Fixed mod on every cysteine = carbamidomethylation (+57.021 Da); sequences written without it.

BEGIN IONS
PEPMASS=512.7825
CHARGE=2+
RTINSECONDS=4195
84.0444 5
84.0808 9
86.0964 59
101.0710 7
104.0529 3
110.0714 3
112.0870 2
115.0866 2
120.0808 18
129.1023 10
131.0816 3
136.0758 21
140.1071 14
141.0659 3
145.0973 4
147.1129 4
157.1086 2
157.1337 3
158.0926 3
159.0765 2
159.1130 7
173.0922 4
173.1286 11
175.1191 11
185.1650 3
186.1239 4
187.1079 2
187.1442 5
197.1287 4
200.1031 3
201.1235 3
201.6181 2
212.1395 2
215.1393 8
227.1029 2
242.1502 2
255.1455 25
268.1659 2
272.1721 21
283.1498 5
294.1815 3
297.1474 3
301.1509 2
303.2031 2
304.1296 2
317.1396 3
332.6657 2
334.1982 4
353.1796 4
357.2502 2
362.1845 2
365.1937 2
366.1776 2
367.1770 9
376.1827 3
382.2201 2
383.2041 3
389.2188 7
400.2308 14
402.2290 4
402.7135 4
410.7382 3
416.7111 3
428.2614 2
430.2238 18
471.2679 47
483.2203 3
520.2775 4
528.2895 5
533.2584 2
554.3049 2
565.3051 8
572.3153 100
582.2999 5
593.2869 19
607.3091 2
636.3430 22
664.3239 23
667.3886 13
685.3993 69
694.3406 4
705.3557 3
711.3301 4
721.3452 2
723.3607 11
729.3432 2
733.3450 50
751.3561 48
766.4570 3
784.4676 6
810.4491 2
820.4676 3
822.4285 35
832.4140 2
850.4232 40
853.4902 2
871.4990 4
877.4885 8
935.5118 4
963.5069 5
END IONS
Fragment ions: {"immonium L/I": 86.0964, "immonium R-NH3": 112.0870, "immonium F": 120.0808, "immonium Y": 136.0758, "y1-H2O": 157.1086, "y1-NH3": 158.0926, "y1": 175.1191, "b3": 389.2188, "y6++": 410.7382, "y4": 565.3051, "y5": 636.3430, "y6": 820.4676, "y7": 877.4885}
Sequences that fit:
  FGK[+56.0262]AYNLR - moderate
Measured neutral mass: 1023.550 Da

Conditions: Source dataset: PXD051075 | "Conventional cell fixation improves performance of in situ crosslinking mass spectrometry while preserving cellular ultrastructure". Organisms in this study: Escherichia coli and Homo sapiens. Sample details: strain: A549; material: cells; treatment: no fixation; dose: 1 mM labeling reagent; time: 30 min labeling; medium: Ham's F-12K with 10% FBS. Peptides were produced with trypsin as the protease. Fragmentation: HCD; instrument: Orbitrap Eclipse.